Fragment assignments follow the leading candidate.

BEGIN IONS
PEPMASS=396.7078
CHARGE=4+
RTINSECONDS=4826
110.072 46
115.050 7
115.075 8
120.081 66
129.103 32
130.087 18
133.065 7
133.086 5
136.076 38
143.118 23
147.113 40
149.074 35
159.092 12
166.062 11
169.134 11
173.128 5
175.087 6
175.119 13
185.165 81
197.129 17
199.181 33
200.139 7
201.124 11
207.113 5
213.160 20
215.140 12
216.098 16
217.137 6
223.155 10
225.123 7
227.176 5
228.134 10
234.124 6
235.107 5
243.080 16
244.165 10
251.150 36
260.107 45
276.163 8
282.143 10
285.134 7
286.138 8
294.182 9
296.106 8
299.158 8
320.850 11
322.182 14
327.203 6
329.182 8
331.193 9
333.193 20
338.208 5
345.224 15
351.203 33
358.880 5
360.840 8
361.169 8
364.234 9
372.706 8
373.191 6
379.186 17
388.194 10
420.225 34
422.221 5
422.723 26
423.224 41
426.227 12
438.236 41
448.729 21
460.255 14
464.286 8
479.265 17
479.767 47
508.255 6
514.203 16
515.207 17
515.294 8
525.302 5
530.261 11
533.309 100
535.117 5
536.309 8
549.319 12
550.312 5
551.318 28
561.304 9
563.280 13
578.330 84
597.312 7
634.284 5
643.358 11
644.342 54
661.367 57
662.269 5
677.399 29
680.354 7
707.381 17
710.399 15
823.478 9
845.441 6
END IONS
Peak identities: 175.119 is y1, 563.280 is y4, 282.143 is y4++, 448.729 is y7++, 530.261 is y8++, 216.098 is b2, 329.182 is b3, 525.302 is b5, 110.072 is immonium H, 120.081 is immonium F, 136.076 is immonium Y
Top hit: TNIPVYSFVHHNR (strong)
Mods: none
Calculated monoisotopic mass: 1582.8005 Da
Mass error: +1.0 ppm
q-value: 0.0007
Species: Saccharomyces cerevisiae
Precursor neutral mass: 1582.802 Da
Order taken from the database: T1-N2, P4-V5, S7-V9, H10-N12

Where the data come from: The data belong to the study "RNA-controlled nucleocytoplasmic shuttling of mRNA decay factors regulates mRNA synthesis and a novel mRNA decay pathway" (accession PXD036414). Sample: Saccharomyces cerevisiae. Recorded for this sample: treatment: anti-FLAG pull-down (bait Xrn1-FLAG); extract: SDS-PAGE in-gel tryptic digest. Enzyme used for proteolysis: trypsin. The peptide ions were fragmented by HCD; the mass spectrometer was Q Exactive.